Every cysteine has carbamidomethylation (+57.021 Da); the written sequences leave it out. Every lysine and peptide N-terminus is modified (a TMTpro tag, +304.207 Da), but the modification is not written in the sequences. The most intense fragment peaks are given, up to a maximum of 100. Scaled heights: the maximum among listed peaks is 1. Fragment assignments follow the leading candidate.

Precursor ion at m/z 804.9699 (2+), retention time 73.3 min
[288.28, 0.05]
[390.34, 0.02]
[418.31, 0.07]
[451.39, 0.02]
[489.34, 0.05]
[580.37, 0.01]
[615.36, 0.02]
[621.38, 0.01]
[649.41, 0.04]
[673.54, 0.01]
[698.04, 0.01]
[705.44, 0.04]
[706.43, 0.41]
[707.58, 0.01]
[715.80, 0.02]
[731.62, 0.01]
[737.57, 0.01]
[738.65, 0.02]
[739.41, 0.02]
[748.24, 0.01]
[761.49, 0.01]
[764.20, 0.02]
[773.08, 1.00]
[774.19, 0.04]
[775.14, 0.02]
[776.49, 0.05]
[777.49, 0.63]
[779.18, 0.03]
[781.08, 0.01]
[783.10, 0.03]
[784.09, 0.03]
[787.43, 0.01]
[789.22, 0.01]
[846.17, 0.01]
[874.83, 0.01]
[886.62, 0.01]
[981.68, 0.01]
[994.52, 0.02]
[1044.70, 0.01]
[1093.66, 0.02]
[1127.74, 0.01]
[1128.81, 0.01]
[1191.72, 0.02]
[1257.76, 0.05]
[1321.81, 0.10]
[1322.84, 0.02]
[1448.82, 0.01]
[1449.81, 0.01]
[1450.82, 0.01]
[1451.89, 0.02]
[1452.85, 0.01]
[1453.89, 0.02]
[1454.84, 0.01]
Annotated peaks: y2 = 288.28, y11 = 1191.72, b1 = 418.31, b10 = 1321.81, b4-H2O = 705.44, b10 isotope = 1322.84
Best match: LM[Oxidation]GTSALVLDLR
Estimated probability: 75%
Precursor neutral mass: 1607.925 Da

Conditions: The material is from Homo sapiens. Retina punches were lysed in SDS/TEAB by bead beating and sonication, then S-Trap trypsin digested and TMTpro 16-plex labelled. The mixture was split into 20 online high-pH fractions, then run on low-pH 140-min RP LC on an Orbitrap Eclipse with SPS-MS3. Enzyme: trypsin. MS2 spectra: CID, acquired on Orbitrap Eclipse. Expect fragment mass errors of up to 0.5 m/z.